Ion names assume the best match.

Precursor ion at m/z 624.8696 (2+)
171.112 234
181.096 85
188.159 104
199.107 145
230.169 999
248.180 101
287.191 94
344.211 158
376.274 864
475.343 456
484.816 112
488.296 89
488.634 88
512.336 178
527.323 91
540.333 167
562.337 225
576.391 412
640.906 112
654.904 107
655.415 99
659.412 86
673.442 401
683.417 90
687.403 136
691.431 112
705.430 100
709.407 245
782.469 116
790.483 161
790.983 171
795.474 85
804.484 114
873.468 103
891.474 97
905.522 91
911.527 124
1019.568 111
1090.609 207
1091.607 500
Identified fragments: 230.169: intact tag; 287.191: b(1); 344.211: b(2); 376.274: y(1); 488.296: y(2)-NH3; 512.336: a(4); 540.333: b(4); 562.337: y(3); 687.403: b(5); 709.407: y(4); 873.468: b(7); 905.522: y(6)
Ranking:
- [+229.1629]-GGPVFGEK[+229.1629]	almost certain, 99%
Elemental formula: C52[13C]8H95N11[15N]2O15
Monoisotopic mass: 1247.7280 Da
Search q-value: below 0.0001
From protein: Protein O-linked-mannose beta-1,2-N-acetylglucosaminyltransferase 1 (POMGNT1, Q8WZA1)
Protein positions: 217-224
Species: Homo sapiens
Neutral mass: 1247.725 Da
Residues whose order the peaks leave open: P3-V4, G6-E7

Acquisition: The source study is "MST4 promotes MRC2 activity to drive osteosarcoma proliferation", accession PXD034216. This sample is of Homo sapiens origin. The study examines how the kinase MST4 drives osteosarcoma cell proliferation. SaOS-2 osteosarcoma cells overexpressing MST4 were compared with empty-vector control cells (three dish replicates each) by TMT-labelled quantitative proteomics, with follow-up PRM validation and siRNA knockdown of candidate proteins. Conditions of this sample: strain: SaOS-2; material: osteosarcoma cells; tmt mix: MST4 overexpression and empty vector control, three replicates each. The protease used was trypsin. Fragmentation was carried out by HCD, with Orbitrap Fusion as the instrument.